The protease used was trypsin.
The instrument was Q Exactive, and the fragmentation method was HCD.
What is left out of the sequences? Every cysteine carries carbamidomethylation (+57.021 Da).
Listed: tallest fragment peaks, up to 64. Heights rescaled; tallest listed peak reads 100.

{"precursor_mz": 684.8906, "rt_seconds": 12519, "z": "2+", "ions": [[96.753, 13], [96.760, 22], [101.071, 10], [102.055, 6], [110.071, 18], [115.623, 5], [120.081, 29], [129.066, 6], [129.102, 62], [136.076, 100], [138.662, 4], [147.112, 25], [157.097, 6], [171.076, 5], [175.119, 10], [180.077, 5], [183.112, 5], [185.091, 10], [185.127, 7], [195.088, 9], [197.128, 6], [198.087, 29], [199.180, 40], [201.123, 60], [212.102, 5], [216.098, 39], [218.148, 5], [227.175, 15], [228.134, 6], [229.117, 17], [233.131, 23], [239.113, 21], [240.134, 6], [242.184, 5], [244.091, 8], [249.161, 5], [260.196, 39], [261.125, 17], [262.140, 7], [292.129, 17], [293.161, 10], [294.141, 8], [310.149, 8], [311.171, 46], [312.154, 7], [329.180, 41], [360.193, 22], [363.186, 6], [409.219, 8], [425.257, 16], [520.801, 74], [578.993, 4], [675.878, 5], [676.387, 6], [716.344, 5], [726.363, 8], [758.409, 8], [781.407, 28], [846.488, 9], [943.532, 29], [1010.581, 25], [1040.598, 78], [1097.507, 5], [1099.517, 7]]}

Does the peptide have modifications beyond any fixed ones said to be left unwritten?
The answer is no.

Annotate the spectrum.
[(147.112, "y1"), (260.196, "y2"), (676.387, "y6"), (846.488, "y8"), (943.532, "y9"), (1040.598, "y10"), (520.801, "y10++"), (216.098, "b2"), (329.180, "b3"), (129.102, "y1-H2O"), (242.184, "y2-H2O"), (198.087, "b2-H2O"), (311.171, "b3-H2O"), (312.154, "b3-NH3"), (101.071, "a1"), (675.878, "precursor-H2O++")]

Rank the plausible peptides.
QSLPPGLTVTDIK [high, 99%]